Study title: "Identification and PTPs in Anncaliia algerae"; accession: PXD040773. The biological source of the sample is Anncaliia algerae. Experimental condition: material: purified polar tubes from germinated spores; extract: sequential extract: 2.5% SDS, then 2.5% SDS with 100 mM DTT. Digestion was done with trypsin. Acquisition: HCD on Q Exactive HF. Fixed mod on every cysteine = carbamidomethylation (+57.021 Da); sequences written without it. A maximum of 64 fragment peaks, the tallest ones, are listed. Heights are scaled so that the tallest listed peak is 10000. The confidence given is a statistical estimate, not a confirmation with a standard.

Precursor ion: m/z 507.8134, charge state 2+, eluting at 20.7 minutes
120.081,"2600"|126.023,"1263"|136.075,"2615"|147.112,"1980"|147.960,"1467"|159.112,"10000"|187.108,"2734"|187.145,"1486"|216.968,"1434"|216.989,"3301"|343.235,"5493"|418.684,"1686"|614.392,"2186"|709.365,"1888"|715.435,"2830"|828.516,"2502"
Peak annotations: y1 = 147.112, a2 = 159.112, b2 = 187.108, y3 = 343.235, y6 = 614.392, y7 = 715.435, y8 = 828.516
Possible identities:
#1 SVITGTLPVK, 99%
Calculated monoisotopic mass: 1013.6121 Da | Precursor mass error: +0.1 ppm | Bond coverage: 5 of 9 | Protein match: Elongation factor 2 (H312_02739, A0A059EXU3) | Observed mass: 1013.612 Da | Order not fixed by the main ion series: S1-V2, G5-L7, P8-V9